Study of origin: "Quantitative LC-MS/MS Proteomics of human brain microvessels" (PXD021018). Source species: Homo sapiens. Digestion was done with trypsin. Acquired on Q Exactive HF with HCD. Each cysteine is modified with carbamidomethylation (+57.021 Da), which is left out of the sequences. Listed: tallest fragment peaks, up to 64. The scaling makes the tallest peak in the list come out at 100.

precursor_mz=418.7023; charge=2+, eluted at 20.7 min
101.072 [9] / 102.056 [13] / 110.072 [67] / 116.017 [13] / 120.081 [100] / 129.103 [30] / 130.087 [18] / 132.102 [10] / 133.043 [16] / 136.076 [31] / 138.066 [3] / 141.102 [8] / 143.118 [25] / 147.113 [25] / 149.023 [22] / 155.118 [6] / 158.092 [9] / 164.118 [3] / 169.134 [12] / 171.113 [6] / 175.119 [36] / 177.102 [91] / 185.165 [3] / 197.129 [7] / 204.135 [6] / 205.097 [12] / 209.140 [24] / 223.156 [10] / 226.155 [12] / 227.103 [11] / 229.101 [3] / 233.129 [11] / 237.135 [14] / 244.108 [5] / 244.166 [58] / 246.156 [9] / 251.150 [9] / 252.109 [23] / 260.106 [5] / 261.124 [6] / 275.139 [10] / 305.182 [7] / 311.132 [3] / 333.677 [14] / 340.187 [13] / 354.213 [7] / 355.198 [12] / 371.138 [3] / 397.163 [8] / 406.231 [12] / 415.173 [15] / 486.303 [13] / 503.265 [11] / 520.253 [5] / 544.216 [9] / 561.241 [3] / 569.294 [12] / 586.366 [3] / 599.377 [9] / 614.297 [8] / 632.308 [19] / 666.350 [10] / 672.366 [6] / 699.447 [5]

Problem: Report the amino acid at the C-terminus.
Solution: The residue is lysine (K).

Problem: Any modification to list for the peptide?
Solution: Negative.

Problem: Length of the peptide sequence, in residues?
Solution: 7 residues.

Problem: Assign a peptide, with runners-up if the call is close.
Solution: {"GFEMQPK": 0.95}

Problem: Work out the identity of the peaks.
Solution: 101.07: Imm-Q, 102.06: Imm-E, 120.08: Imm-F, 129.10: y1-H2O, 130.09: y1-NH3, 147.11: y1, 177.10: a2, 205.10: b2, 226.16: y2-H2O, 244.17: y2, 354.21: y3-H2O, 355.20: y3-NH3, 503.27: y4, 614.30: y5-H2O, 632.31: y5

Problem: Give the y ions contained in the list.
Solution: y1, y2, y4 and y5.

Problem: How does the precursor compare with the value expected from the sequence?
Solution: Computed m/z 418.7022, giving +0.3 ppm error.